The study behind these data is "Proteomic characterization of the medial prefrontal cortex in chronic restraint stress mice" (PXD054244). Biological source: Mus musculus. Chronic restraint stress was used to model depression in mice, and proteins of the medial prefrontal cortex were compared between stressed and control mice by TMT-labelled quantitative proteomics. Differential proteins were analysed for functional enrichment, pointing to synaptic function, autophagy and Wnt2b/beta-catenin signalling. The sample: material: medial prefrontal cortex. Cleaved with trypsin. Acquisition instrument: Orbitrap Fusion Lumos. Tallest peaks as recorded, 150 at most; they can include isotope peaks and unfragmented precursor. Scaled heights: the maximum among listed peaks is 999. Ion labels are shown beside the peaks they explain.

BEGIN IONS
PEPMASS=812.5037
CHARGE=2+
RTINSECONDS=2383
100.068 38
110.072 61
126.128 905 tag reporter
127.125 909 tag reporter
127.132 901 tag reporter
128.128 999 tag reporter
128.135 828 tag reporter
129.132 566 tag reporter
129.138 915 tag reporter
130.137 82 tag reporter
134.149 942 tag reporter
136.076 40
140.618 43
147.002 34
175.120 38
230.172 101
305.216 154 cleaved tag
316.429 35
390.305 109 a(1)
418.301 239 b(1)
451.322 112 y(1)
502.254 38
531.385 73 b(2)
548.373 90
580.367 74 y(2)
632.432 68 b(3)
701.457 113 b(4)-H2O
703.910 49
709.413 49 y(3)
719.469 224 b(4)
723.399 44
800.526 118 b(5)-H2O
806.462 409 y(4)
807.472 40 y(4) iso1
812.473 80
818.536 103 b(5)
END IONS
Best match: (+304.21)-LLTSVPEEK(+304.21) (0.90)
Molecular formula: C61[13C]14H128N12[15N]4O22; Precursor error: +11.6 ppm; Bonds covered: 8 of 8; Protein match: Proenkephalin-B (Pdyn, O35417); Residues: 112-120; Protein's organism: Mus musculus; Precursor neutral mass: 1622.993 Da; Order not shown by the fragments: none